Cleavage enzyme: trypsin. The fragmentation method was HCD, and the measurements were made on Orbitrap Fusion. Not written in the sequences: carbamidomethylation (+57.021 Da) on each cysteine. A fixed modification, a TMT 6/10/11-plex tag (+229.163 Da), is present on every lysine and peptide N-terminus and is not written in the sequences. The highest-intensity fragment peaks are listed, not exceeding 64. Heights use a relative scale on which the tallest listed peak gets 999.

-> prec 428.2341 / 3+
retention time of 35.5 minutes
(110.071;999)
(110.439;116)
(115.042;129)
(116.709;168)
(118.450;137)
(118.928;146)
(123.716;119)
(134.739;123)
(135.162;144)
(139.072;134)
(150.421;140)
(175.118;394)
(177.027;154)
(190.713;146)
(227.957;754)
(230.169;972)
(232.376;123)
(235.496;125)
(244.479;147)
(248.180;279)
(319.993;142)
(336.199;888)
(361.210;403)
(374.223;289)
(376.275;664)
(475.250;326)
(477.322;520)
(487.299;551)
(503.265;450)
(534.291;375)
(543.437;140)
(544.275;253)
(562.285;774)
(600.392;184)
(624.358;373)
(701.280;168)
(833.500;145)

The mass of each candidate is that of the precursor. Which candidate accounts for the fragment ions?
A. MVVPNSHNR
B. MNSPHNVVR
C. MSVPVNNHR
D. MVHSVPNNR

Choose B, MNSPHNVVR.

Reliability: secure
Ion assignments: 110.07 [imm(H)] | 175.12 [y1] | 230.17 [whole tag] | 361.21 [b1] | 475.25 [b2] | 487.30 [y4] | 534.29 [a3] | 544.28 [b3-H2O] | 562.29 [b3] | 624.36 [y5]